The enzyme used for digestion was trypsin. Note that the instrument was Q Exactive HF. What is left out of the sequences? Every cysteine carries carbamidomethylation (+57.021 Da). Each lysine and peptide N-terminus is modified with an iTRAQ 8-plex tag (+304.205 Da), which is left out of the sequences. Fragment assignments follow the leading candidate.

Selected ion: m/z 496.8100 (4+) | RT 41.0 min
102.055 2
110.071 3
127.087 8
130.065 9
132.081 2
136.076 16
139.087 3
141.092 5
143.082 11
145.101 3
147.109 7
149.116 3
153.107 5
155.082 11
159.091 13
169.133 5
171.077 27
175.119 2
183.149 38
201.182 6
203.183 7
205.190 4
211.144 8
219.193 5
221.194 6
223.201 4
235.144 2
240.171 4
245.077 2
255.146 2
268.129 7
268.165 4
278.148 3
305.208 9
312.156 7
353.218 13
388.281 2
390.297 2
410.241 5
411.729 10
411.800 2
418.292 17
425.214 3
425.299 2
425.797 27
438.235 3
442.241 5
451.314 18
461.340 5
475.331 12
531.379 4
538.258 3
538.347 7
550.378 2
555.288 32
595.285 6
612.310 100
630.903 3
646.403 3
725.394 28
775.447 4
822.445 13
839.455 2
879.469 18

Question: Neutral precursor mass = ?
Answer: A neutral mass of 1983.211 Da follows from (m/z − 1.00728) × 4.

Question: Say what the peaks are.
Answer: 451.314 y1; 538.347 y2; 839.455 y4; 418.292 b1; 425.797 b2++; 475.331 b3++; 630.903 b6++; 390.297 a1; 159.091 imm W; 305.208 cleaved tag

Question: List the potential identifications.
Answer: IKVPVDWSK
Match confidence: near certain, 99%

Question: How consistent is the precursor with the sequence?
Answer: Using the theoretical m/z of 496.8144, one obtains an error of -8.9 ppm.

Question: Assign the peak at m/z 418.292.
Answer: Assignment for m/z 418.292: b1, i.e. the first residue (I), charge 1+.